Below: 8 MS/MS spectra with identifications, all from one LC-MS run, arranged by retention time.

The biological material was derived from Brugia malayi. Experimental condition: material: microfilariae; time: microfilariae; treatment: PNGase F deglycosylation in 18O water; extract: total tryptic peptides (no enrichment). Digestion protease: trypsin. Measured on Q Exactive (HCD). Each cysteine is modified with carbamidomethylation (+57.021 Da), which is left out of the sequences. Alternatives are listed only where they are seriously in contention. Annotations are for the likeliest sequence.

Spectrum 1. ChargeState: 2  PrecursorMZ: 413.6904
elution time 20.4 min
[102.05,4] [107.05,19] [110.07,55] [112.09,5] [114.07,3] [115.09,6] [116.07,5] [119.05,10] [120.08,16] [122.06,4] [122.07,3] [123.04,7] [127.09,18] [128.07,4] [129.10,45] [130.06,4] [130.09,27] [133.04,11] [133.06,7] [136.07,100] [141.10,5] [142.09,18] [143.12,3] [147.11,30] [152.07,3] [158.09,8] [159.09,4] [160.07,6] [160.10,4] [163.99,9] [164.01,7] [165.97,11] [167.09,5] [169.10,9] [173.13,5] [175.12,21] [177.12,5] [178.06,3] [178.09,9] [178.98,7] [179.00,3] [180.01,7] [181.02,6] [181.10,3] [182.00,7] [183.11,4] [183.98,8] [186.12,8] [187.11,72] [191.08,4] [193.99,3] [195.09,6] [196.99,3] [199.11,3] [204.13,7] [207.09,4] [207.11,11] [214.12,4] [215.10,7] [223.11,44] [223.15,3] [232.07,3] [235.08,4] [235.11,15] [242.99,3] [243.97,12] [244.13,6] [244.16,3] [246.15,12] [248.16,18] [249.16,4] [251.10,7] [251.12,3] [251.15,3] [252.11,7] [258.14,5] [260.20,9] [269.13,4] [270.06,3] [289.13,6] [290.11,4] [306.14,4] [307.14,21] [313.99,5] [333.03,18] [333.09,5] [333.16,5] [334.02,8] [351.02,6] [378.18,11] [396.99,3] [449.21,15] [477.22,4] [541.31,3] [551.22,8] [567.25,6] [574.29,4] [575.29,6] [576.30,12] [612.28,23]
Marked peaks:
y1-H2O: 129.10
y1-NH3: 130.09
immonium C(cam): 133.04
immonium Y: 136.07
y1: 147.11
a2: 187.11
b2: 215.10
y2-H2O: 289.13
y2-NH3: 290.11
internal YAA: 306.14
y2: 307.14
y3: 378.18
y4: 449.21
y5: 612.28
ID: DVYAACK (98%)
PTMs: only the fixed ones | Calculated mass: 825.3691 Da | Backbone bonds with an ion: 5 of 6 | Neutral mass: 825.366 Da

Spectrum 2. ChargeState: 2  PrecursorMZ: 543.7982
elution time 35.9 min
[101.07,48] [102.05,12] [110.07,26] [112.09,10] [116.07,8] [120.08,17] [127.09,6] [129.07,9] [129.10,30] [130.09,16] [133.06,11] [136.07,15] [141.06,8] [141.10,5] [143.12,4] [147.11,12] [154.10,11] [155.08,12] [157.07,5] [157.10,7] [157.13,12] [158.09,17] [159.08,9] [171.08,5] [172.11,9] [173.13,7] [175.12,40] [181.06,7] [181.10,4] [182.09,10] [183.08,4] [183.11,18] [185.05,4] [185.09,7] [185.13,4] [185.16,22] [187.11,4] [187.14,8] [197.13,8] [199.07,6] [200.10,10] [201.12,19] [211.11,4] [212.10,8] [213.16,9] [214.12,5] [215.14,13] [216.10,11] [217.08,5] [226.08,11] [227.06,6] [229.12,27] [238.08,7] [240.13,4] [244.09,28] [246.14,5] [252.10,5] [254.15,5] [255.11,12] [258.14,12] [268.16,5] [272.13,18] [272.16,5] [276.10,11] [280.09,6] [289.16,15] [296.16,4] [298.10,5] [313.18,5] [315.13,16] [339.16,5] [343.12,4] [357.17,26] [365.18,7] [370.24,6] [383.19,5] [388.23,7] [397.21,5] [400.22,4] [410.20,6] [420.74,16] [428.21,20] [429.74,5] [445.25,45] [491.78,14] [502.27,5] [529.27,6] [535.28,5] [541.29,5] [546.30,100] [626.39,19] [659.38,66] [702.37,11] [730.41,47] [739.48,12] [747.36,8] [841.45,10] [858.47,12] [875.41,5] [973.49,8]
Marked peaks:
immonium Q: 101.07
immonium R-NH3: 112.09
internal GV-CO: 129.10
internal TG-H2O: 141.06
internal GV: 157.10
internal AI-CO: 157.13
y1-NH3: 158.09
internal TG: 159.08
internal QA-CO: 172.11
y1: 175.12
internal AI: 185.13
internal IT-CO: 187.14
internal IT-H2O: 197.13
internal QA: 200.10
a2: 201.12
b2-H2O: 211.11
internal VN: 214.12
internal IT: 215.14
internal DQ-CO: 216.10
b2: 229.12
internal TGV-H2O: 240.13
internal DQ: 244.09
internal ITG-H2O: 254.15
internal TGV: 258.14
y2-NH3: 272.13
internal ITG: 272.16
y2: 289.16
internal QAI: 313.18
internal DQA: 315.13
b3-H2O: 339.16
b3: 357.17
y3: 388.23
a4: 400.22
b4-H2O: 410.20
y8-H2O++: 420.74
b4: 428.21
y8++: 429.74
y4: 445.25
y5-NH3: 529.27
prec-NH3++: 535.28
b5: 541.29
y5: 546.30
y6: 659.38
y7: 730.41
y8-NH3: 841.45
y8: 858.47
y9: 973.49
ID: LDQAITGVNR (99%)
PTMs: none | Calculated mass: 1085.5829 Da | Backbone bonds with an ion: 9 of 9 | Neutral mass: 1085.582 Da

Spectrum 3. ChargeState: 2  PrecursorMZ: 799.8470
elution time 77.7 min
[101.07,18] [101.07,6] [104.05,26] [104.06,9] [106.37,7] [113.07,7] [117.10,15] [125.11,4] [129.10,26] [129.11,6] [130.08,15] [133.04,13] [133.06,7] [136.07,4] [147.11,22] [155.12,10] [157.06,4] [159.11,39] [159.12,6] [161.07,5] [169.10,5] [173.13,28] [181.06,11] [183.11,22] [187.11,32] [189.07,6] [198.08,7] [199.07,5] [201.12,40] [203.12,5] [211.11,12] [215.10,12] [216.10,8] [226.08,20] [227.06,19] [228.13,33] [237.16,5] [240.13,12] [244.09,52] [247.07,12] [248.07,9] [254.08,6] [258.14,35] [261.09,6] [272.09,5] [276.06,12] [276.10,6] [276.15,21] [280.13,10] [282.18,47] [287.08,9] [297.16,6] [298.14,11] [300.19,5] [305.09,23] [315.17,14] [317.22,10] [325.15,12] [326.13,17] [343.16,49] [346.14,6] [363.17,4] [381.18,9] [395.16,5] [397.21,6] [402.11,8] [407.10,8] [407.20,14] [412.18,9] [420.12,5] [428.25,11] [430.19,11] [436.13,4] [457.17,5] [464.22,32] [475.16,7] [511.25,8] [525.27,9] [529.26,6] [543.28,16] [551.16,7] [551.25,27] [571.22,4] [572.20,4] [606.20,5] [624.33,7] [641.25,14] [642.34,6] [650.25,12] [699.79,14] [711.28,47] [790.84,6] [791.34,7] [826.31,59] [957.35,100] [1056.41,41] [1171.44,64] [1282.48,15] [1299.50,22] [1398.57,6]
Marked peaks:
immonium Q: 101.07
immonium M: 104.05
y1-H2O: 129.10
y1-NH3: 130.08
immonium C(cam): 133.04
y1: 147.11
internal SV-CO: 159.11
internal GM-CO: 161.07
internal SV-H2O: 169.10
a2: 173.13
b2-H2O: 183.11
internal SV: 187.11
internal GM: 189.07
b2: 201.12
internal DV: 215.10
internal QD-CO: 216.10
internal VQ: 228.13
internal QD: 244.09
internal MD: 247.07
internal CS: 248.07
y2-H2O: 258.14
internal ME: 261.09
internal DC: 276.06
internal SGM: 276.10
y2: 276.15
b3-H2O: 282.18
internal CSG-H2O: 287.08
internal SVQ-H2O: 297.16
b3: 300.19
internal CSG: 305.09
internal SVQ: 315.17
internal VQD: 343.16
internal DVM: 346.14
internal MDC: 407.10
y3: 407.20
internal DCSG: 420.12
b4: 428.25
internal SVQD: 430.19
internal CSGM: 436.13
y4: 464.22
b5-H2O: 525.27
b5: 543.28
y5: 551.25
b6-H2O: 624.33
y11-H2O++: 641.25
b6: 642.34
y11++: 650.25
y12++: 699.79
y6: 711.28
prec-H2O++: 790.84
prec-NH3++: 791.34
y7: 826.31
y8: 957.35
y9: 1056.41
y10: 1171.44
y11-NH3: 1282.48
y11: 1299.50
y12: 1398.57
ID: LSVQDVMDCSGMEK (99%)
PTMs: only the fixed ones | Calculated mass: 1597.6786 Da | Backbone bonds with an ion: 12 of 13 | Neutral mass: 1597.679 Da

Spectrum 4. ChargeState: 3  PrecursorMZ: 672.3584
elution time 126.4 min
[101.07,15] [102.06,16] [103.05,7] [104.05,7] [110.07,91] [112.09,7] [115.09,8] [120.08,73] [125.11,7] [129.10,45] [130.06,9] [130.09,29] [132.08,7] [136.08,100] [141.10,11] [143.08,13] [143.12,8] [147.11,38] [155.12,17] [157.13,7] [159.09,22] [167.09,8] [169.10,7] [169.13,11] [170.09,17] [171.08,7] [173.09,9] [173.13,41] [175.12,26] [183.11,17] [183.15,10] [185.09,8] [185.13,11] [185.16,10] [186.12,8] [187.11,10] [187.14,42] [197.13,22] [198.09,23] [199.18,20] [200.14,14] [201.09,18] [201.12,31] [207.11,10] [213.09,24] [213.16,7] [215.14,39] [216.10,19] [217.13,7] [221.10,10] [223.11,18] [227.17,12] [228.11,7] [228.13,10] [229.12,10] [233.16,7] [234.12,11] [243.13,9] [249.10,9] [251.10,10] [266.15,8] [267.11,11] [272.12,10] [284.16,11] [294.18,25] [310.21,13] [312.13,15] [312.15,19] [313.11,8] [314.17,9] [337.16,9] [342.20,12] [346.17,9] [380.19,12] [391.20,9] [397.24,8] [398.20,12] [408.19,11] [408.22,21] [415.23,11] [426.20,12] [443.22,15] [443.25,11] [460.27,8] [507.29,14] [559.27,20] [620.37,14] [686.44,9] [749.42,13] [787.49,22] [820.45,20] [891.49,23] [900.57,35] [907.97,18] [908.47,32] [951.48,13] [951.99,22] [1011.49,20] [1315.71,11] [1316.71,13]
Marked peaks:
immonium Q: 101.07
immonium E: 102.06
immonium H: 110.07
immonium F: 120.08
y1-H2O: 129.10
y1-NH3: 130.09
immonium Y: 136.08
y1: 147.11
a2: 173.13
b2-H2O: 183.11
b2: 201.12
internal AAE: 272.12
y2: 294.18
internal PDV: 312.15
internal AEI: 314.17
internal AQH: 337.16
internal EIV: 342.20
b3-H2O: 346.17
y3-NH3: 391.20
y3: 408.22
y4: 507.29
y5: 620.37
y6: 749.42
y7: 820.45
y8: 891.49
y16++: 907.97
y16++ isotope: 908.47
y17++: 951.48
y17++ isotope: 951.99
b9: 1011.49
y12: 1315.71
y12 isotope: 1316.71
ID: LSYAQHPDVIAAEIVNFK (99%)
PTMs: none | Calculated mass: 2014.0524 Da | Backbone bonds with an ion: 12 of 17 | Neutral mass: 2014.053 Da
Likely also present: GGTNIITLLDVVK, 2+, precursor 671.90. Ions: b3 216.10, b5 443.22, y4 460.27, y6 686.44, y7 787.49, y8 900.57

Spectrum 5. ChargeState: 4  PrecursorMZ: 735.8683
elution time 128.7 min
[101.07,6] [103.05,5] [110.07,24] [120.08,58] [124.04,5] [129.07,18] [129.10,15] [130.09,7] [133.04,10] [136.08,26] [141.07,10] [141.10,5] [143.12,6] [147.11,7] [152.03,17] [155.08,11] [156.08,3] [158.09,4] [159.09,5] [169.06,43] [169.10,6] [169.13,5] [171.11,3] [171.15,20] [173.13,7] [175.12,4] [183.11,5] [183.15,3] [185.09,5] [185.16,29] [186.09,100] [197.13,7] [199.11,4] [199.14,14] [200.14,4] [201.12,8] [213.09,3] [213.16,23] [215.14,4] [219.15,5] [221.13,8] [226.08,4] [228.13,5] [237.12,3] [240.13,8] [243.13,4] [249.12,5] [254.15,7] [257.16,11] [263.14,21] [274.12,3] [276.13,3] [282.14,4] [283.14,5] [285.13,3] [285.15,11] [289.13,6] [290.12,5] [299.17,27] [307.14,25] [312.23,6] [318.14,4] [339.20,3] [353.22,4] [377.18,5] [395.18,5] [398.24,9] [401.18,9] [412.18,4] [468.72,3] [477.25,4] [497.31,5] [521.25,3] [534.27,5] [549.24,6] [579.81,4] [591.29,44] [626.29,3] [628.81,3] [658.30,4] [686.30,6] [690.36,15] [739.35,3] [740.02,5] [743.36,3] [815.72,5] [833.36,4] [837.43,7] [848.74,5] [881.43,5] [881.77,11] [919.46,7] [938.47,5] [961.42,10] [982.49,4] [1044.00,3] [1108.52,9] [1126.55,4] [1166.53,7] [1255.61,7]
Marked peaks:
immonium Q: 101.07
immonium H: 110.07
immonium F: 120.08
y1-H2O: 129.10
y1-NH3: 130.09
immonium C(cam): 133.04
immonium Y: 136.08
internal PA-CO: 141.10
internal GL-CO: 143.12
y1: 147.11
internal PG: 155.08
a2: 158.09
b2-NH3: 169.06
internal PA: 169.10
internal GL: 171.11
internal VV-CO: 171.15
internal DP-CO: 185.09
internal IV-CO: 185.16
b2: 186.09
internal VV: 199.14
internal DP: 213.09
internal IV: 213.16
internal TF-CO: 221.13
internal GGL: 228.13
internal TF: 249.12
internal LC: 274.12
internal FQ: 276.13
b3-NH3: 282.14
internal PAN: 283.14
internal HF: 285.13
internal GGGL: 285.15
y2-H2O: 289.13
y2-NH3: 290.12
b3: 299.17
y2: 307.14
internal IVV: 312.23
internal PGY: 318.14
b4: 398.24
internal YTF: 412.18
y4: 477.25
b5: 497.31
y5: 534.27
internal PANEH: 549.24
y6: 591.29
b12-NH3++: 628.81
internal PANEHH: 686.30
y7: 690.36
y20+++: 739.35
y8: 837.43
y24+++: 881.43
y24+++ isotope: 881.77
y9: 938.47
b19-NH3++: 1044.00
y20++: 1108.52
y12: 1255.61
ID: GQIVVIDPANEHHFQPGYTFVGGGLCK (99%)
PTMs: only the fixed ones | Calculated mass: 2939.4388 Da | Backbone bonds with an ion: 14 of 26 | Neutral mass: 2939.444 Da

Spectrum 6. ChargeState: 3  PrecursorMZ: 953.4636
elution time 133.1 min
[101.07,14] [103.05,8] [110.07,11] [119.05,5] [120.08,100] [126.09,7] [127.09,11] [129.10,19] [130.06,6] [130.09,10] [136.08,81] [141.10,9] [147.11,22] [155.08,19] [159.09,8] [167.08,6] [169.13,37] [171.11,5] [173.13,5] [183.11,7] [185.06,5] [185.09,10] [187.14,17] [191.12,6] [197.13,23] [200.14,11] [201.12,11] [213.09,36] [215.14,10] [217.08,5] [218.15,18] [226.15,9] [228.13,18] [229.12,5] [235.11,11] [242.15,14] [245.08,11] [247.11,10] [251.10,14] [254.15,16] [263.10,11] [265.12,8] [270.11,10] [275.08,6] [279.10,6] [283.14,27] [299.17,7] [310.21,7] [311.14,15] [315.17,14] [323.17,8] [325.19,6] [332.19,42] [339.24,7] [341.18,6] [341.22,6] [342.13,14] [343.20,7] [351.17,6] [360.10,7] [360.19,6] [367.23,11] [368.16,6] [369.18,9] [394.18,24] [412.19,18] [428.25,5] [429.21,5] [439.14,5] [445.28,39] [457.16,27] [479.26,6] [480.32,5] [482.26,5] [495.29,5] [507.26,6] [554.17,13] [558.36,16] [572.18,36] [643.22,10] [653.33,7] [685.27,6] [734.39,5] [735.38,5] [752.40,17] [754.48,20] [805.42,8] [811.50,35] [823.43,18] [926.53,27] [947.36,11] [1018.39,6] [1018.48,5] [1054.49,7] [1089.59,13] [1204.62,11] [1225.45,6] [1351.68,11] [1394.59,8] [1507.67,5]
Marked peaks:
immonium Q: 101.07
immonium F: 120.08
internal GP-CO: 127.09
y1-H2O: 129.10
y1-NH3: 130.09
immonium Y: 136.08
y1: 147.11
internal GP: 155.08
internal PV-CO: 169.13
internal VA: 171.11
internal PD-CO: 185.09
internal TL-CO: 187.14
internal PV: 197.13
y2-H2O: 200.14
y2-NH3: 201.12
internal PD: 213.09
internal TL: 215.14
internal DE-CO: 217.08
y2: 218.15
internal QV: 228.13
internal DI: 229.12
internal FD-CO: 235.11
internal LQ: 242.15
internal DE: 245.08
internal YT-H2O: 247.11
internal DY-CO: 251.10
internal GPV: 254.15
internal FD: 263.10
internal YT: 265.12
internal DGP: 270.11
internal DY: 279.10
a2: 283.14
internal QVA: 299.17
internal PVI: 310.21
b2: 311.14
y3-NH3: 315.17
internal TLQ-H2O: 325.19
y3: 332.19
internal LQV: 341.22
internal PDE: 342.13
internal TLQ: 343.20
internal DED: 360.10
internal GPVI: 367.23
internal DGPV: 369.18
b3-H2O: 394.18
b3: 412.19
y4-NH3: 428.25
y4: 445.28
internal PDED: 457.16
b4-H2O: 507.26
y5: 558.36
internal PDEDD: 572.18
b5: 653.33
internal PDEDDI: 685.27
b6-H2O: 734.39
b6: 752.40
y7: 754.48
b7-H2O: 805.42
y8: 811.50
b7: 823.43
y9: 926.53
y18++: 1018.48
y10: 1089.59
y11: 1204.62
y12: 1351.68
ID: FYTLQVAPDEDDIFDYDGPVIINAK (99%)
PTMs: none | Calculated mass: 2857.3698 Da | Backbone bonds with an ion: 16 of 24 | Neutral mass: 2857.369 Da

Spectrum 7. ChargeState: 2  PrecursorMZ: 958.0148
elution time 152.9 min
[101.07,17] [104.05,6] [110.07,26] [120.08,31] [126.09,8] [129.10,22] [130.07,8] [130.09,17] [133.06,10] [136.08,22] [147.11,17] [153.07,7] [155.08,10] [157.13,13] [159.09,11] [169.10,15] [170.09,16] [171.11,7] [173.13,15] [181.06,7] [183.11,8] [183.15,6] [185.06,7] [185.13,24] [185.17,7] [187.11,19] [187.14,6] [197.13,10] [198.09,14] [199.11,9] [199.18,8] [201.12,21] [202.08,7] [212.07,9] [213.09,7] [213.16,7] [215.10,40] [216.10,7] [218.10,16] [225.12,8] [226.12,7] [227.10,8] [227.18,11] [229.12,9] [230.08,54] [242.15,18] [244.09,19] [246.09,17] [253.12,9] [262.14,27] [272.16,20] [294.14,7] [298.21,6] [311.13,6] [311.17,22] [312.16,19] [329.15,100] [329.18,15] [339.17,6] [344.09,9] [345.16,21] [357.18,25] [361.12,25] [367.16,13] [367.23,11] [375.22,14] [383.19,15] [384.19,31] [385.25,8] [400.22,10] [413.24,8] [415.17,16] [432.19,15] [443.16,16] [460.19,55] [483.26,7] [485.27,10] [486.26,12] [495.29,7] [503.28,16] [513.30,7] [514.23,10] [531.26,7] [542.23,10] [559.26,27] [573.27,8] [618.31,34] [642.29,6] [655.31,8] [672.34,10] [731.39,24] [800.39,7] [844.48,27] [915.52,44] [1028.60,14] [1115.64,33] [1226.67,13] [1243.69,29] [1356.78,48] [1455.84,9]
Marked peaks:
immonium Q: 101.07
immonium M: 104.05
y1-H2O: 129.10
y1-NH3: 130.09
y1: 147.11
internal IA-CO: 157.13
internal SI-CO: 173.13
internal SI-H2O: 183.11
internal IA: 185.13
internal VI-CO: 185.17
a2: 187.11
internal QS-H2O: 198.09
internal LL-CO: 199.18
internal SI: 201.12
internal DN-CO: 202.08
internal VI: 213.16
b2: 215.10
internal QS: 216.10
internal NM-CO: 218.10
internal LL: 227.18
internal LD: 229.12
internal DN: 230.08
internal IQ: 242.15
internal DQ: 244.09
internal NM: 246.09
y2: 262.14
internal SIA: 272.16
internal IAL: 298.21
b3-H2O: 311.13
b3: 329.15
internal NMV: 345.16
internal LDQ: 357.18
internal DNM: 361.12
y3: 375.22
internal SIAL: 385.25
internal QSIA: 400.22
internal ALLD: 413.24
a4: 432.19
b4-NH3: 443.16
b4: 460.19
y4-H2O: 485.27
y4-NH3: 486.26
y4: 503.28
a5: 531.26
b5-NH3: 542.23
b5: 559.26
y5: 618.31
b6-NH3: 655.31
b6: 672.34
y6: 731.39
b7: 800.39
y7: 844.48
y8: 915.52
y9: 1028.60
y10: 1115.64
y11-NH3: 1226.67
y11: 1243.69
y12: 1356.78
y13: 1455.84
ID: VDNMVIQSIALLDQLDK (99%)
PTMs: none | Calculated mass: 1914.0132 Da | Backbone bonds with an ion: 15 of 16 | Neutral mass: 1914.015 Da

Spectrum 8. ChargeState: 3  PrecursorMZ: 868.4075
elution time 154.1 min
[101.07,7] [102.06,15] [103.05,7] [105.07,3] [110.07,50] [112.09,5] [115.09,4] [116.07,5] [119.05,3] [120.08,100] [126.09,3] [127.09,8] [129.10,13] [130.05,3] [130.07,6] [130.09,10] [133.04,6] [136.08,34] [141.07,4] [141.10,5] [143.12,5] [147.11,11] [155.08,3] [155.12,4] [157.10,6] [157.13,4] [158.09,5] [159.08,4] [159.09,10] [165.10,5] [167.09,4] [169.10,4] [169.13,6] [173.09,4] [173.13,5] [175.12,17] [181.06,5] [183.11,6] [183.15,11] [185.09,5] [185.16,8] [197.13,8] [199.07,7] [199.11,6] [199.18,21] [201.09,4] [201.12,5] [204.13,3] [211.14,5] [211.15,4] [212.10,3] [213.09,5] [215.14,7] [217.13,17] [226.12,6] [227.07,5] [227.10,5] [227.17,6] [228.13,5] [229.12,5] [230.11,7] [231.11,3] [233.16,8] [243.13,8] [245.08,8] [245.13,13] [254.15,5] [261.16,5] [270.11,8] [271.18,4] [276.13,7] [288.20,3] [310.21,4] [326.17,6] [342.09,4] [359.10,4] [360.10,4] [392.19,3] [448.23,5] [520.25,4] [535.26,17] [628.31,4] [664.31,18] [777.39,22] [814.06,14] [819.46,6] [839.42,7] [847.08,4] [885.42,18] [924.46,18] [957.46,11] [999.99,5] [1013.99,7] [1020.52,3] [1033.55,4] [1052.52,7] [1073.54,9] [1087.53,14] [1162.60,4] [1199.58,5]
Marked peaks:
immonium Q: 101.07
immonium E: 102.06
immonium R-NH3: 112.09
immonium F: 120.08
immonium C(cam): 133.04
y1-NH3: 158.09
y1: 175.12
a2: 199.18
internal AGT-H2O: 212.10
b2: 227.17
internal AGT: 230.11
y2-NH3: 271.18
y2: 288.20
internal EDD-H2O: 342.09
internal EDD: 360.10
internal PFF: 392.19
y3: 448.23
internal PFFQ: 520.25
y4: 535.26
y5: 664.31
y6: 777.39
y7: 924.46
y8: 1052.52
y9: 1199.58
ID: LIEDDEAGTESPFFQFIESCLR (90%)
PTMs: only the fixed ones | Calculated mass: 2602.1897 Da | Backbone bonds with an ion: 10 of 21 | Neutral mass: 2602.201 Da